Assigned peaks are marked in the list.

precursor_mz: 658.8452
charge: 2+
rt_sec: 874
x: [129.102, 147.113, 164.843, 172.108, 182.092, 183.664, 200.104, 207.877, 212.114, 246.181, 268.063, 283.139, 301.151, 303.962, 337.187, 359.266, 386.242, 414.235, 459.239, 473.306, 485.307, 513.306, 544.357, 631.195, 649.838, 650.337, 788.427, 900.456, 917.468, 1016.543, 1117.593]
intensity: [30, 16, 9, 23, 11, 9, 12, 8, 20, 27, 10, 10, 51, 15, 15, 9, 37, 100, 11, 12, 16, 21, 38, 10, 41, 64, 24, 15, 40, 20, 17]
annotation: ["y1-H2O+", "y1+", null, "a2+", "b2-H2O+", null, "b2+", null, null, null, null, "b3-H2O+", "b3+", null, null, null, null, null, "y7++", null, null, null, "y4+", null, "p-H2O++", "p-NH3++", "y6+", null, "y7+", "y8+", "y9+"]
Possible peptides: {"QATVEEDQRIK": 0.99}
Modified residues: none
Formula: C54H93N17O21
Precursor error: +2.0 ppm
Intensity explained: 55%
Cleavages seen: 6 of 10
Protein: Titin (Ttn, A2ASS6)
Residues: 33770-33780
Taxon: Mus musculus
Neutral mass: 1315.676 Da

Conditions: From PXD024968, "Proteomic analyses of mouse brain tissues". Biological source: Mus musculus. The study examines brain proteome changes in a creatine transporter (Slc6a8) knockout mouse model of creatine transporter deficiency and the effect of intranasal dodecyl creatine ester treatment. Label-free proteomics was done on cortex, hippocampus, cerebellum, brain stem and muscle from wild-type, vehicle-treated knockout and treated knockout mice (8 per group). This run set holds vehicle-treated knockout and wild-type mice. Proteins were digested with trypsin. Precursors were fragmented using HCD; instrument: Q Exactive HF.